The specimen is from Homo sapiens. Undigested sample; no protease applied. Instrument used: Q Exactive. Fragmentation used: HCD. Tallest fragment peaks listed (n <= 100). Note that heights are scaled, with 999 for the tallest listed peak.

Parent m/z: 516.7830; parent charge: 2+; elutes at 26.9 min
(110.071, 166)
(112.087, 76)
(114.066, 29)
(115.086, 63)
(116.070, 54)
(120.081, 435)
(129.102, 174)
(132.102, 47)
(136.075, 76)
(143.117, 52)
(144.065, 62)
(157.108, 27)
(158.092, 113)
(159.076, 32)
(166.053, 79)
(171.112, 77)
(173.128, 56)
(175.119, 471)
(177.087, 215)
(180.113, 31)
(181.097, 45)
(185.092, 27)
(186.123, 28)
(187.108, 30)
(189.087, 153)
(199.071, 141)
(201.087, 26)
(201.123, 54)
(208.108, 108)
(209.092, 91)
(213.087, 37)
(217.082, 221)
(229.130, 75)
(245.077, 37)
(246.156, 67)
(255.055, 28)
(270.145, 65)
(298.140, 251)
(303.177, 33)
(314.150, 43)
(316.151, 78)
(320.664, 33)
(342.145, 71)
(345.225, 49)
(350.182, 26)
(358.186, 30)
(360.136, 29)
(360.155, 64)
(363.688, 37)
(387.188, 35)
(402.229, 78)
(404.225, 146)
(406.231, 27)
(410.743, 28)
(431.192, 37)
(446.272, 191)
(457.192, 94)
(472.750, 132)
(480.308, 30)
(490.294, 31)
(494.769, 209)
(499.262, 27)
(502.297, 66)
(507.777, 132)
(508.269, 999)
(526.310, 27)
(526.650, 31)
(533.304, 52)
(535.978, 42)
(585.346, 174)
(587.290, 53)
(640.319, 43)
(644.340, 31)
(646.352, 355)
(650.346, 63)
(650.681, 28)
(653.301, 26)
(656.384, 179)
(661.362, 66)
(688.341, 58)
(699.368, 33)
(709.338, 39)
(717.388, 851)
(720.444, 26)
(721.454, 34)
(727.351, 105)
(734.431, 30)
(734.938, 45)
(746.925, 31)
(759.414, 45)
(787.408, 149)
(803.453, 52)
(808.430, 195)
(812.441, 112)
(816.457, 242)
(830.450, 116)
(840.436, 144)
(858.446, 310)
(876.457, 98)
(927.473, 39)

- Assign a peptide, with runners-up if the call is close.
  (-17.03)-QTFARTVAR - almost certain

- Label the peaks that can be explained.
  112.087 imm(R-NH3), 120.081 imm(F), 157.108 y1-H2O, 158.092 y1-NH3, 175.119 y1, 185.092 a2, 213.087 b2, 229.130 y2-NH3, 246.156 y2, 342.145 b3-H2O, 345.225 y3, 360.155 b3, 402.229 y7-NH3++, 410.743 y7++, 431.192 b4, 446.272 y4, 507.777 p-H2O++, 508.269 p-NH3++, 585.346 y5-NH3, 587.290 b5, 656.384 y6-NH3, 688.341 b6, 759.414 a7, 787.408 b7, 803.453 y7-NH3, 830.450 a8, 840.436 b8-H2O, 858.446 b8

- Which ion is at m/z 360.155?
  At m/z 360.155 the ion is b3, which denotes the first 3 residues (QTF), charge 1+.

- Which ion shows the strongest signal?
  The annotation at m/z 508.269 is p-NH3++, which stands for the whole peptide after loss of ammonia.

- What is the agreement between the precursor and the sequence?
  Calc. m/z 516.7829, error +0.2 ppm.